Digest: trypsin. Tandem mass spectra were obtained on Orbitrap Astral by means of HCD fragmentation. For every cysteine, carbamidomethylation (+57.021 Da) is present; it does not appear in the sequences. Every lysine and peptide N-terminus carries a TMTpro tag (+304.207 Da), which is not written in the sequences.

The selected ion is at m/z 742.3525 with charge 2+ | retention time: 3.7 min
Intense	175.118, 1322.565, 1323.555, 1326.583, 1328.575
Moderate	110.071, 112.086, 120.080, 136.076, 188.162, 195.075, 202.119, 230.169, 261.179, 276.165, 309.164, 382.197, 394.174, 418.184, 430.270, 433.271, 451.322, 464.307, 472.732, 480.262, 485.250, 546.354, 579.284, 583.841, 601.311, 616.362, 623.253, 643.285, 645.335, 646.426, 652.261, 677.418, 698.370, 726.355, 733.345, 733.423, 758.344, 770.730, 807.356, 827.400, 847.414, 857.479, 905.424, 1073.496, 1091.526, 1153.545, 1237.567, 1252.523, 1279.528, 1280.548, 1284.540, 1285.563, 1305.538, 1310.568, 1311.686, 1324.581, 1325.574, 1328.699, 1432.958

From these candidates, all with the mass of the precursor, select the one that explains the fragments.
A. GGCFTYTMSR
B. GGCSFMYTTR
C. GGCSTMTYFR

GGCFTYTMSR, choice A. Number of matched b and y ions: 6 for A, 4 for B and 4 for C.

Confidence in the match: 0.99
Fragment assignments: 112.086: R-NH3 immonium, 120.080: F immonium, 136.076: Y immonium, 175.118: y1, 579.284: b3, 726.355: b4, 733.345: p-H2O²⁺, 758.344: y6, 827.400: b5, 905.424: y7, 1073.496: b7-H2O